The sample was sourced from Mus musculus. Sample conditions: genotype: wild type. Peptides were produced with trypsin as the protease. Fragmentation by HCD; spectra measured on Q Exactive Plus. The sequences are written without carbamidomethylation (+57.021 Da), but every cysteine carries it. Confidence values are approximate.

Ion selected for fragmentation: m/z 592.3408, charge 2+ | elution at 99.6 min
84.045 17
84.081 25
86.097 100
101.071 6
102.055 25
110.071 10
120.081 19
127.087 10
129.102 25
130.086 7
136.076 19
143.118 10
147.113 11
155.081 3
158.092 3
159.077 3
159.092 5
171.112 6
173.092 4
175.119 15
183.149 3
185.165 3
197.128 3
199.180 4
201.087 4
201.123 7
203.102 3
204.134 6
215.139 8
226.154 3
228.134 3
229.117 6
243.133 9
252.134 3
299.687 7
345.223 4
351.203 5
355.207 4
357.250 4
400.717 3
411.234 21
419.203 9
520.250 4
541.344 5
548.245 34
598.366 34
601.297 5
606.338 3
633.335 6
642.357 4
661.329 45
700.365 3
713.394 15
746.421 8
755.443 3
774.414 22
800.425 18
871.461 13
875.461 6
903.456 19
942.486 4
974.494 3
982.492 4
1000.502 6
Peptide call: KLELVSYFGK
Conf.: 85%
Next best: nothing close
Calculated monoisotopic mass: 1182.6649 Da; Error: +1.8 ppm; Share of listed intensity explained: 38%; Bonds covered: 6 of 9; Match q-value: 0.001; From protein: 2',3'-cyclic-nucleotide 3'-phosphodiesterase (Cnp, P16330); Residues: 234-243; Taxon: Mus musculus; Observed mass: 1182.667 Da; Cleavage: one end was not made by the enzyme
Explained peaks: [(84.05, "imm(E-H2O)"), (84.08, "imm(K-NH3)"), (86.10, "imm(L/I)"), (102.06, "imm(E)"), (120.08, "imm(F)"), (129.10, "y1-H2O"), (130.09, "y1-NH3"), (136.08, "imm(Y)"), (147.11, "y1"), (204.13, "y2"), (351.20, "y3"), (601.30, "y5"), (700.37, "y6"), (942.49, "y8")]